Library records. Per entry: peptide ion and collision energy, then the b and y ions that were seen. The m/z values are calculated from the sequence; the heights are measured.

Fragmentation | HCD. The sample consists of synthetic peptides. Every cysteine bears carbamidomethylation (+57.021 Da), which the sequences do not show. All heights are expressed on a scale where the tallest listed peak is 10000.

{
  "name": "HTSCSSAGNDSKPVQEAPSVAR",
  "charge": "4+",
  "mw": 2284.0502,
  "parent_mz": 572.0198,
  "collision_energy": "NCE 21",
  "mz": [1053.569, 1017.369, 902.342, 900.448, 878.881, 856.932, 843.363, 813.416, 788.299, 777.897, 749.386, 731.278, 729.389, 714.812, 692.365, 660.241, 634.852, 616.752, 600.346, 591.336, 586.257, 573.209, 571.624, 562.578, 552.704, 542.613, 529.309, 527.288, 519.563, 518.934, 509.188, 499.927, 486.177, 451.675, 432.257, 429.227, 394.653, 366.142, 365.198, 345.224, 330.624, 300.677, 287.108, 265.158, 246.156, 239.114],
  "intensity": [229, 90, 116, 96, 1398, 255, 2708, 1257, 755, 3635, 1732, 1157, 1216, 813, 1534, 1138, 1212, 172, 794, 130, 688, 602, 1672, 2275, 176, 413, 10000, 171, 782, 198, 648, 240, 325, 377, 422, 128, 735, 540, 60, 125, 320, 542, 208, 3611, 75, 132],
  "label": ["y10", "b10", "b9", "y18 2+", "b17 2+", "y17 2+", "b16 2+", "y16 2+", "b8", "y15 2+", "y14 2+", "b7", "y7", "b14 2+", "y13 2+", "b6", "y12 2+", "b12 2+", "y6", "y11 2+", "b17 3+", "b5", "y17 3+", "b16 3+", "b11 2+", "y16 3+", "y5", "y10 2+", "b15 3+", "y15 3+", "b10 2+", "y14 3+", "b4", "b9 2+", "y4", "y8 2+", "b8 2+", "b7 2+", "y7 2+", "y3", "b6 2+", "y6 2+", "b5 2+", "y5 2+", "y2", "b2"]
}

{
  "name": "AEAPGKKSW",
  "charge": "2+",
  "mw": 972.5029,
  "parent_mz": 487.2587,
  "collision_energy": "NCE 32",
  "mz": [902.473, 773.430, 769.420, 702.393, 682.388, 605.341, 548.319, 451.740, 420.224, 387.219, 385.214, 369.177, 351.700, 303.174, 292.129, 272.124, 205.097, 201.087],
  "intensity": [68, 1957, 205, 6406, 181, 1744, 491, 418, 1296, 4094, 37, 28, 8892, 112, 523, 1398, 570, 10000],
  "label": ["y8", "y7", "b8", "y6", "b7", "y5", "y4", "y8 2+", "y3", "y7 2+", "b8 2+", "b4", "y6 2+", "y5 2+", "y2", "b3", "y1", "b2"]
}

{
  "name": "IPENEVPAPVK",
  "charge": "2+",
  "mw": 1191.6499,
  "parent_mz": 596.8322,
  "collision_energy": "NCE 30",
  "mz": [1079.573, 1046.552, 982.520, 853.478, 850.430, 739.435, 682.341, 610.392, 583.272, 540.290, 511.324, 454.230, 414.271, 343.234, 340.187, 256.166, 246.181, 211.144, 147.113],
  "intensity": [940, 110, 1141, 1415, 626, 345, 410, 607, 299, 10000, 2255, 73, 137, 1115, 258, 68, 158, 649, 1238],
  "label": ["y10", "b10", "y9", "y8", "b8", "y7", "b6", "y6", "b5", "y10 2+", "y5", "b4", "y4", "y3", "b3", "y5 2+", "y2", "b2", "y1"]
}

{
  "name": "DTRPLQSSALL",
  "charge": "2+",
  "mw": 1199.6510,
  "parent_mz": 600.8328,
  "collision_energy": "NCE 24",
  "mz": [1069.564, 956.480, 885.442, 828.483, 798.410, 711.378, 583.320, 535.285, 490.287, 478.743, 470.236, 443.225, 399.709, 373.183, 356.193, 316.223, 245.186, 132.102],
  "intensity": [2178, 10000, 812, 517, 451, 1105, 787, 6670, 276, 4170, 2749, 786, 285, 690, 358, 213, 4238, 1848],
  "label": ["b10", "b9", "b8", "y8", "b7", "b6", "b5", "b10 2+", "y5", "b9 2+", "b4", "b8 2+", "b7 2+", "b3", "b6 2+", "y3", "y2", "y1"]
}

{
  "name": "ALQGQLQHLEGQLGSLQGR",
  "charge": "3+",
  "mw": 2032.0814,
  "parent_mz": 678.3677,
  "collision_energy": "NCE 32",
  "mz": [1294.686, 1157.627, 1044.543, 924.987, 915.501, 860.958, 768.418, 730.421, 647.847, 617.337, 560.315, 360.199, 313.187, 232.140, 185.128, 175.119],
  "intensity": [1270, 1857, 2725, 1992, 3755, 7627, 1123, 3342, 1534, 10000, 2106, 1102, 1082, 1209, 3469, 2009],
  "label": ["y12", "y11", "y10", "y17 2+", "y9", "y16 2+", "y14 2+", "y7", "y12 2+", "y6", "y5", "y3", "b3", "y2", "b2", "y1"]
}

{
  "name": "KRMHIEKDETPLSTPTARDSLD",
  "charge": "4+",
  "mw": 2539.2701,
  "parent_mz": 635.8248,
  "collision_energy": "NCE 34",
  "mz": [1062.506, 975.474, 874.427, 833.933, 795.429, 783.409, 777.374, 765.390, 739.893, 683.351, 676.326, 666.387, 663.332, 634.824, 622.324, 605.289, 584.301, 556.291, 553.303, 522.608, 519.779, 493.598, 488.241, 462.266, 455.903, 437.717, 423.552, 398.218, 333.697, 285.203, 277.155, 247.129, 134.045],
  "intensity": [1089, 643, 10000, 825, 911, 1047, 3296, 388, 1533, 569, 1815, 683, 193, 3630, 219, 371, 980, 261, 1047, 403, 807, 786, 626, 371, 2681, 5273, 340, 461, 770, 150, 350, 421, 1632],
  "label": ["y10", "y9", "y8", "b14 2+", "b6", "b13 2+", "y7", "b20 3+", "b12 2+", "b11 2+", "y6", "b5", "y18 3+", "b10 2+", "b16 3+", "y5", "b9 2+", "b14 3+", "b4", "b13 3+", "b8 2+", "b12 3+", "y9 2+", "b7 2+", "b11 3+", "y8 2+", "b10 3+", "b6 2+", "b5 2+", "b2", "b4 2+", "y2", "y1"]
}

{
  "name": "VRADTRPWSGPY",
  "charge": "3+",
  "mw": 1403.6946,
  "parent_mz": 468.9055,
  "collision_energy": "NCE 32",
  "mz": [699.390, 612.318, 563.791, 543.289, 535.281, 491.764, 442.241, 398.725, 350.198, 336.155, 279.134, 256.177, 182.081],
  "intensity": [95, 86, 10000, 76, 699, 214, 1163, 50, 250, 41, 1170, 80, 217],
  "label": ["b6", "b11 2+", "b10 2+", "b5", "b9 2+", "b8 2+", "b4", "b7 2+", "b6 2+", "y3", "y2", "b2", "y1"]
}

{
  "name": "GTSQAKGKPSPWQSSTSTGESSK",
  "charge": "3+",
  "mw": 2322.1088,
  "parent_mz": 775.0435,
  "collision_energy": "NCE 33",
  "mz": [1381.623, 1098.491, 975.482, 970.432, 942.500, 939.963, 883.400, 875.916, 796.368, 783.358, 758.416, 695.321, 691.315, 507.241, 450.219, 445.204, 374.167, 321.177, 234.145, 159.076, 147.113],
  "intensity": [2067, 4800, 4932, 10000, 3750, 4866, 6938, 5479, 2306, 2128, 2515, 3552, 6367, 2014, 1720, 2100, 2025, 3604, 3059, 3345, 1981],
  "label": ["y13", "y11", "y19 2+", "y10", "b10", "y18 2+", "y9", "y17 2+", "y8", "y15 2+", "b8", "y7", "y13 2+", "y5", "y4", "b5", "b4", "y3", "y2", "b2", "y1"]
}

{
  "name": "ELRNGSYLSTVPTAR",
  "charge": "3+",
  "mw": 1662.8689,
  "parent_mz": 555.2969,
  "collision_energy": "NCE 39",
  "mz": [1121.559, 1094.584, 1020.511, 933.479, 844.489, 820.395, 731.405, 711.378, 657.331, 644.373, 570.299, 561.283, 543.325, 467.243, 444.257, 399.235, 347.204, 246.156, 243.134, 222.632, 175.119],
  "intensity": [249, 313, 205, 626, 502, 4551, 3286, 156, 2141, 1956, 435, 178, 1411, 160, 10000, 315, 876, 555, 240, 891, 3533],
  "label": ["b10", "y10", "b9", "b8", "y8", "b7", "y7", "y13 2+", "b6", "y6", "b5", "b10 2+", "y5", "b8 2+", "y4", "b3", "y3", "y2", "b2", "y4 2+", "y1"]
}

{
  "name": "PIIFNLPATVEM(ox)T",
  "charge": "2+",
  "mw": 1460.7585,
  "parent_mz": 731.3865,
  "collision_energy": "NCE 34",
  "mz": [1195.672, 1066.630, 967.561, 866.513, 795.476, 764.349, 698.424, 596.260, 585.340, 495.212, 471.297, 396.144, 324.228, 267.101, 211.144, 120.066],
  "intensity": [353, 365, 1792, 1534, 405, 3079, 9771, 410, 6323, 358, 2003, 2244, 6235, 7046, 10000, 734],
  "label": ["b11", "b10", "b9", "b8", "b7", "y7", "b6", "y5", "b5", "y4", "b4", "y3", "b3", "y2", "b2", "y1"]
}